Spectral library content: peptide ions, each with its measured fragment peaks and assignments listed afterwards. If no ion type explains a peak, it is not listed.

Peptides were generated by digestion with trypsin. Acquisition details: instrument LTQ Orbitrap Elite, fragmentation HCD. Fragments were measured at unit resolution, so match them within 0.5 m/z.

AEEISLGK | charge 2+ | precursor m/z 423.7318
129.2	33	y1-H2O
147.1	24	y1
173.1	29	a2
183.1	34	b2-H2O
186.1	13	y2-H2O
201.1	25	b2
204.2	100	y2
302.2	5	a3
312.2	23	b3-H2O
317.3	25	y3
330.1	8	b3
404.3	86	y4
405.3	19	y4 isotope
499.3	4	y5-H2O
512.2	5	b5-H2O
517.3	29	y5
518.3	11	y5 isotope
646.4	20	y6
647.4	5	y6 isotope
Certainty: 99%